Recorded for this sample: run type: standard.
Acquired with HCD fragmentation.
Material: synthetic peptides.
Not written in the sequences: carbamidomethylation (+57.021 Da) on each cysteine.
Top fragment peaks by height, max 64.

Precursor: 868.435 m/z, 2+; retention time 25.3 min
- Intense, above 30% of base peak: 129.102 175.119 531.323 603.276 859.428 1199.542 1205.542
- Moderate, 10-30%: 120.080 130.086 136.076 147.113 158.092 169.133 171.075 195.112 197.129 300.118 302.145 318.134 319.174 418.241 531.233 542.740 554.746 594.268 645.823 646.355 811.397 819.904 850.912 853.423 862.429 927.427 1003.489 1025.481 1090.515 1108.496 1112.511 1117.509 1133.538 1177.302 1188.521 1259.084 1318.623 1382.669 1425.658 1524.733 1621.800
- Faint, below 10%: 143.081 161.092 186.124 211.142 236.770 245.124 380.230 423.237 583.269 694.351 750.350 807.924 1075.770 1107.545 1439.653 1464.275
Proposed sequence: PPVSRSSYSEDIVGSR
Conf.: very high
Elemental formula: C73H118N22O27; Explained intensity: 60%; Backbone bonds with an ion: 11 of 15; Neutral mass: 1734.855 Da; Order not fixed by the main ion series: V3-R5, S9-E10, G14-S15
What each peak is:
immonium Y	136.076
y1-17	158.092
PV-28 internal	169.133
y1	175.119
b2	195.112
PV internal	197.129
y2-17	245.124
y3-17	302.145
y3	319.174
y4	418.241
y5	531.323
b11-18^2+	594.268
b11^2+	603.276
y6	646.355
b7-17	694.351
y15-17^2+	811.397
y15^2+	819.904
precursor-18^2+	859.428
y8	862.429
y9	1025.481
b10	1090.515
y10	1112.511
b11-17	1188.521
y11	1199.542
b11	1205.542
b12	1318.623
y13-17	1425.658
y14-17	1524.733
y15-17	1621.800